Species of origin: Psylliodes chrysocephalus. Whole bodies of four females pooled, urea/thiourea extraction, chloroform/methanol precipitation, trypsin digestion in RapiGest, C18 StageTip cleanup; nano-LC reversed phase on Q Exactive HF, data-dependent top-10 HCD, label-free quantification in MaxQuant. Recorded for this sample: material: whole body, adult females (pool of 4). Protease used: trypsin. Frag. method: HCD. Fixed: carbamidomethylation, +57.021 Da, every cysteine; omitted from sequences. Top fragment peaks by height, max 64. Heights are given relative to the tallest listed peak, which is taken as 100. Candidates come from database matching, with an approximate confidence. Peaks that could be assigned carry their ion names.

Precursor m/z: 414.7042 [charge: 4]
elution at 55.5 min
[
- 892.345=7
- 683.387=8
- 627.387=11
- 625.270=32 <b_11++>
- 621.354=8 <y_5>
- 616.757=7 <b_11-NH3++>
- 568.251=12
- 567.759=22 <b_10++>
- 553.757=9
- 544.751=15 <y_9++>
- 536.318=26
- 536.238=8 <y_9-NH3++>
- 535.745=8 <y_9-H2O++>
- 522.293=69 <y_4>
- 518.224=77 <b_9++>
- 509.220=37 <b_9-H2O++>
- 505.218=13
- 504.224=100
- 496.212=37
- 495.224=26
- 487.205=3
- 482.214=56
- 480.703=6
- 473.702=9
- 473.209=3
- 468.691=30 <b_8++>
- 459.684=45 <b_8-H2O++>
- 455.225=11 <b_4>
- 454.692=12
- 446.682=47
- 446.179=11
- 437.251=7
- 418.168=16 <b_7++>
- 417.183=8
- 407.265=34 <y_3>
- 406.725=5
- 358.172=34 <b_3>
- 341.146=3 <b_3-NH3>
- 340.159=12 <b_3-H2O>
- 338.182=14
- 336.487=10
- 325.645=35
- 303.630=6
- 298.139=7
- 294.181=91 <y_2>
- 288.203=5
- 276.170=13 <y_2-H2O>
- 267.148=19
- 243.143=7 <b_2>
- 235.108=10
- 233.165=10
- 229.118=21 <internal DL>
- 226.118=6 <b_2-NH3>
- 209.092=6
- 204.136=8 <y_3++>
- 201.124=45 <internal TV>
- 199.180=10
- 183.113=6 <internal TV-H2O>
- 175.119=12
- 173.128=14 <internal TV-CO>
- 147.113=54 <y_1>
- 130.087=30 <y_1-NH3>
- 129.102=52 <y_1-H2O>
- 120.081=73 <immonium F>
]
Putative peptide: NKDPLNDTVVDLFK and a calcium ion in place of two protons (+37.947 Da), position not fixed by the fragments
Probability correct: 0.90
From protein: Myosin heavy chain, muscle (PSYICH_LOCUS1747, A0A9P0CBR1)